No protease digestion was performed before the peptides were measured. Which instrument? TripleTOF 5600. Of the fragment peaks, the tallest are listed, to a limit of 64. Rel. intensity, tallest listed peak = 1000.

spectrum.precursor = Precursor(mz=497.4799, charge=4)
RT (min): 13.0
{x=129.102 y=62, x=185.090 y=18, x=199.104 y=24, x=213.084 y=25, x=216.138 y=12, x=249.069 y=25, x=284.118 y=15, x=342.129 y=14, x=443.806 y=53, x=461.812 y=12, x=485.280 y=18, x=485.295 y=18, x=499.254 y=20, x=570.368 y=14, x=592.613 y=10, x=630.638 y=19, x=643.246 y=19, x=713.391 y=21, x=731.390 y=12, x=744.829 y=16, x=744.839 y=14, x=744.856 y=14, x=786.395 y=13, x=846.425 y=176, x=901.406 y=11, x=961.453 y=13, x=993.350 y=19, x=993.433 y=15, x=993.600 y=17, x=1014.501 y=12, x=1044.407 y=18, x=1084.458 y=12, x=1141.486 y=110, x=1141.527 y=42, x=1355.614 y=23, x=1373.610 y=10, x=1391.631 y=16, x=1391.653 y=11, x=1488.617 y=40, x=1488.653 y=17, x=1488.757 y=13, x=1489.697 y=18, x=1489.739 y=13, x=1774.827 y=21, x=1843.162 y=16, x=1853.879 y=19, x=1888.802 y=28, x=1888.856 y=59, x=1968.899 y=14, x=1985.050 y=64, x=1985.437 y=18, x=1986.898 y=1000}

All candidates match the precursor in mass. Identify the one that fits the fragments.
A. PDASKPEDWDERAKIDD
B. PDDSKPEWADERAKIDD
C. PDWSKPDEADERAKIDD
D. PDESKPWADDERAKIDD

It's A: PDASKPEDWDERAKIDD. How many b and y ions does each candidate match? 13 for A, 8 for B, 9 for C and 9 for D.

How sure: 0.90
Other candidates: DPDASKPEDWDERAKID (confidence 0.05)
Labelled peaks for the leading candidate: 249.069 (y2) | 846.425 (y7) | 961.453 (y8) | 1391.631 (y11) | 1488.653 (y12) | 744.829 (y12^2+) | 1774.827 (y15) | 630.638 (y16^3+) | 213.084 (b2) | 284.118 (b3) | 499.254 (b5) | 1141.486 (b10) | 1853.879 (b16) | 1373.610 (y11-H2O) | 185.090 (a2) | 1986.898 (parent) | 342.129 (int. PED) | 485.280 (int. ERAK)